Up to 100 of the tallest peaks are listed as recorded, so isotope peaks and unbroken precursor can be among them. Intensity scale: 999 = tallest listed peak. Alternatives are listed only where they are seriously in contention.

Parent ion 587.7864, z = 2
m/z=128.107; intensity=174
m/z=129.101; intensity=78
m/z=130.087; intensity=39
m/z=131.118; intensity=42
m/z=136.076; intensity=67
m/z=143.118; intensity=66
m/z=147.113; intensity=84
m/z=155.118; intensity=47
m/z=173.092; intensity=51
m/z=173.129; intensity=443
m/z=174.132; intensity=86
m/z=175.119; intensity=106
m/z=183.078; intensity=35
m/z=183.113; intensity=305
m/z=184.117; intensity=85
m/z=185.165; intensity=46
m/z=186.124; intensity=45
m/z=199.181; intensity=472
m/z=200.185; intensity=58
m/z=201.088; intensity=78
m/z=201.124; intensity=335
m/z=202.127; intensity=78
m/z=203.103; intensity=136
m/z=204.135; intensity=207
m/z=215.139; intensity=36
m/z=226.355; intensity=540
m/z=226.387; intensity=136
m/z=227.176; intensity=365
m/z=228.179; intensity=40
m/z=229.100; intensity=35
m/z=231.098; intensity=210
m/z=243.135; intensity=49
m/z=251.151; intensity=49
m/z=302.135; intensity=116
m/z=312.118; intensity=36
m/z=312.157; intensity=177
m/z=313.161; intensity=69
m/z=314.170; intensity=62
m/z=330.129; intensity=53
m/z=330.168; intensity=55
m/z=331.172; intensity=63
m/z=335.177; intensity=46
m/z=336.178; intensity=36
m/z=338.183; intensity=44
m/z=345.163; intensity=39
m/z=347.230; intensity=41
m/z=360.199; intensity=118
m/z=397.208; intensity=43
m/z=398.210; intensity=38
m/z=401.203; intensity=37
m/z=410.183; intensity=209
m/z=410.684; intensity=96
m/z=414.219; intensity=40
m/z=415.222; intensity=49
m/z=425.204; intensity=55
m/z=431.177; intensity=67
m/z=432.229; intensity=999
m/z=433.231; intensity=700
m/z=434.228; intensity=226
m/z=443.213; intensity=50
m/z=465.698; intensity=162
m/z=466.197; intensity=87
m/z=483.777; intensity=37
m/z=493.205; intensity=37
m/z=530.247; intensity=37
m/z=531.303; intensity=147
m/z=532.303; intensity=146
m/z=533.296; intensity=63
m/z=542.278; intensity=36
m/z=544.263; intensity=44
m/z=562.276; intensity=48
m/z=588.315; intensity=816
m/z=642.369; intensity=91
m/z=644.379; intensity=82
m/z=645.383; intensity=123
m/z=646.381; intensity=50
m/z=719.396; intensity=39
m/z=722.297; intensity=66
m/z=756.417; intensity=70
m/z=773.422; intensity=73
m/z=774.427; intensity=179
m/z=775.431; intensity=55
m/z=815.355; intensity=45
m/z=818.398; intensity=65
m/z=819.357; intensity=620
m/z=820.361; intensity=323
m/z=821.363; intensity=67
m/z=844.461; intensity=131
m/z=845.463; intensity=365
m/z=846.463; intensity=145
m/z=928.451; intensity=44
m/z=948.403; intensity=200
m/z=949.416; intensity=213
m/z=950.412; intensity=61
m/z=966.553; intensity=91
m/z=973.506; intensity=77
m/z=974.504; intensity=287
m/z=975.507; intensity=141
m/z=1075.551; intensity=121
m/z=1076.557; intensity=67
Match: LLEPC[+57.0215]SHYR (prob. 99%)
Precursor mass error: -1.6 ppm | Share of listed intensity explained: 22% | Bond coverage: 6 of 8 | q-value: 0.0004 | Protein: Myosin-14 (MYH14, Q7Z406) | Position in protein: 320-328 | Organism: Homo sapiens | Residues whose order the peaks leave open: S6-H7
Assigned peaks: 136.076 (imm(Y)), 175.119 (y1), 199.181 (a2), 200.185 (a2 13C), 227.176 (b2), 228.179 (b2 13C), 338.183 (y2), 410.183 (y6++), 410.684 (y6++ 13C), 465.698 (y7-H2O++), 466.197 (y7-H2O++ 13C), 544.263 (y4-H2O), 562.276 (y4), 722.297 (y5), 819.357 (y6), 820.361 (y6 13C), 821.363 (y6 13C2), 948.403 (y7)

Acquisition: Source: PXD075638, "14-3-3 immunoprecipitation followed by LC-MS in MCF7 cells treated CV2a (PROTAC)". Sample species: Homo sapiens. Sample details: strain: MCF7; material: cells; extract: pan-14-3-3 immunoprecipitation. Enzymatic digestion was performed using trypsin. Run on Orbitrap Exploris 480, fragmented with HCD.